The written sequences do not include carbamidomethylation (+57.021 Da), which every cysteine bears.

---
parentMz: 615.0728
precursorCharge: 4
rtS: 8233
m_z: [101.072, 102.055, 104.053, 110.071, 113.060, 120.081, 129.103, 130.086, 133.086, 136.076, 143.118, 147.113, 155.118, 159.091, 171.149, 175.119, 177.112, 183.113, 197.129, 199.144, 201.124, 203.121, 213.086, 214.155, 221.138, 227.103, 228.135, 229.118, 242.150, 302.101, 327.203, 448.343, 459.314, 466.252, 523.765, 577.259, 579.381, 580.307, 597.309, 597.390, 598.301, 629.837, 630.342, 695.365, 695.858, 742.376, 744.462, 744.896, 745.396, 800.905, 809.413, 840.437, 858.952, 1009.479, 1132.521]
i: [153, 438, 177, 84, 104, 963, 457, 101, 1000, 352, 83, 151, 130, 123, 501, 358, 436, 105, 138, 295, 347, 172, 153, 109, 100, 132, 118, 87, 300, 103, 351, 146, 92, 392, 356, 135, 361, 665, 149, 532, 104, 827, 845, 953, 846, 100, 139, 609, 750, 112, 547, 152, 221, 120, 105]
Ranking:
- VVQLGDEVEVMVLDIDEDKRR, 99%
Precursor neutral mass: 2456.262 Da
Matched peaks:
* 101.072 = immonium Q
* 102.055 = immonium E
* 104.053 = immonium M
* 171.149 = a2
* 175.119 = y1
* 199.144 = b2
* 327.203 = b3
* 459.314 = y3
* 466.252 = y7++
* 523.765 = y8++
* 580.307 = y9++
* 629.837 = y10++
* 630.342 = y10++ 13C
* 695.365 = y11++
* 744.896 = y12++
* 745.396 = y12++ 13C
* 800.905 = y13-NH3++
* 809.413 = y13++
* 840.437 = b8
* 858.952 = y14++

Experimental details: Protease used: trypsin. The peptide ions were fragmented by HCD; the mass spectrometer was Q Exactive HF.